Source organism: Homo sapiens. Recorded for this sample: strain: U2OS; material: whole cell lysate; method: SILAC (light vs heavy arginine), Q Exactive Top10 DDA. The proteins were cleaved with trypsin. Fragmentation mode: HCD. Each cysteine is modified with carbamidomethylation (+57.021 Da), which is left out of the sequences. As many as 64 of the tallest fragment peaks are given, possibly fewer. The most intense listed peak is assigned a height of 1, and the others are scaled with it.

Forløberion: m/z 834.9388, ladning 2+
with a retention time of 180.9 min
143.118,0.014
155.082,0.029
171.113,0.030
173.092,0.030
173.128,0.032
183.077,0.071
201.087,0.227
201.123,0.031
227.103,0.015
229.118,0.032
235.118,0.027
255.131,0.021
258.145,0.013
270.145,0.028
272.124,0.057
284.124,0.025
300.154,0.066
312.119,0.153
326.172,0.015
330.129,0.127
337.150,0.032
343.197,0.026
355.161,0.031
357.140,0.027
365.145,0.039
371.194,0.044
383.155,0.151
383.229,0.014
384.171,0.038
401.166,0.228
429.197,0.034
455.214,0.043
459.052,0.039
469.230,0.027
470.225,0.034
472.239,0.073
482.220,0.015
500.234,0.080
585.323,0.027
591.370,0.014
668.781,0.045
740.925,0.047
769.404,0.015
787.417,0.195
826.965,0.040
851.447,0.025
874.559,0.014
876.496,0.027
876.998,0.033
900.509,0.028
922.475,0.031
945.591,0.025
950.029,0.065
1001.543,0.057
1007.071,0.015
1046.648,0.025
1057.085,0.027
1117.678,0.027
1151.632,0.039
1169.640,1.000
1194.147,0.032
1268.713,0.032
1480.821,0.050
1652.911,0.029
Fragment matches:
1169.640: y11+
401.166: b4+
201.087: b2+
787.417: y7+
312.119: b3-H2O+
383.155: b4-H2O+
330.129: b3+
500.234: b5+
472.239: a5+
183.077: b2-H2O+
300.154: int(Q[Deamidated]AV)
272.124: int(AQ[Deamidated]A)
1001.543: y9+
371.194: int(AQ[Deamidated]AV)
1151.632: y11-H2O+
1268.713: y12+
173.092: a2+
171.113: int(AV)
900.509: y8+
270.145: int(PAT)
469.230: int(PELE)
585.323: y11++
769.404: y7-H2O+
482.220: b5-H2O+
227.103: int(PE)
383.229: int(PATL)
143.118: int(AV-CO)
Best hit: EAQ[Deamidated]AVPATLPELEATK
Reliability: fairly high
Competing matches: none in contention
Mods: deamidation on Q3; Monoisotopic mass: 1667.8618 Da; Mass error: +0.8 ppm; Share of listed intensity explained: 71%; Bonds covered: 7 of 15; Precursor neutral mass: 1667.863 Da; Stretches of unproven order: E1-A2, P6-A7, P10-K16